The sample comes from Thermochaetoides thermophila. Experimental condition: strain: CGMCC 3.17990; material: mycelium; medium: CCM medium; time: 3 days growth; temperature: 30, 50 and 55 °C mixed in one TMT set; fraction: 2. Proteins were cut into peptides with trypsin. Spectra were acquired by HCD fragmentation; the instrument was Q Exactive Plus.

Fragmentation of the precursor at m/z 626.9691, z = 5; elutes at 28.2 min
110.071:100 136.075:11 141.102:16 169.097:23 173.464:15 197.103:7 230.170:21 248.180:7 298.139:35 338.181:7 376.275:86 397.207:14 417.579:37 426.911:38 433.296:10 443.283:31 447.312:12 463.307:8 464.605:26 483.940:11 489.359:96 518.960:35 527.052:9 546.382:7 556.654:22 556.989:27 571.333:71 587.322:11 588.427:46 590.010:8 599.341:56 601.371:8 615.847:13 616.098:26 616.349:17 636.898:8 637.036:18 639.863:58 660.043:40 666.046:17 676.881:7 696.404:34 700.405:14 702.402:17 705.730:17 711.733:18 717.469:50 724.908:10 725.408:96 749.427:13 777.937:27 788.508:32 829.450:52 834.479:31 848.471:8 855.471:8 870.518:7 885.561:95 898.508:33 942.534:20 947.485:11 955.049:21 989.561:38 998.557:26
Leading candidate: [TMT6plex]-GVGPEK[TMT6plex]DHIYLQLSHLPAEVLK[TMT6plex] (0.99)
Molecular formula: C136[13C]12H239N32[15N]3O38 | Monoisotopic mass: 3129.8159 Da | Error: -2.2 ppm | Intensity explained: 73% | Bond coverage: 17 of 21 | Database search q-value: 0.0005 | Protein match: Succinate dehydrogenase [ubiquinone] flavoprotein subunit, mitochondrial (CTHT_0057970, G0SCP6) | Precursor neutral mass: 3129.809 Da | Residues the ladder does not order: G1-G3, P4-K6
Fragment annotation: y1+ +K[TMT6plex] (376.275), y2+ +L (489.359), y3+ +V (588.427), y4+ +E (717.469), y5+ +A (788.508), y6+ +P (885.561), y13++ (870.518), y16+++ +DHI (702.402), b3+ +[TMT6plex]-GVG (443.283), b7++ (571.333), b8++ +H (639.863), b8+++ (426.911), b9++ +I (696.404), b9+++ (464.605), b10++ +Y (777.937), b10+++ (518.960), b11++ +L (834.479), b11+++ (556.654), b12++ +Q (898.508), b12+++ (599.341), b13++ +L (955.049), b13+++ (637.036), b14++ +S (998.557), b14+++ (666.046), b15+++ +H (711.733), b16+++ +L (749.427), b19+++ +PAE (848.471), b14-H2O++ (989.561), internal-PA-CO (141.102), internal-PA (169.097), internal-PAE (298.139), internal-LSH (338.181), internal-PAEV (397.207), imm(H) (110.071), imm(Y) (136.075), intact tag (230.170), b11+++ isotope (556.989)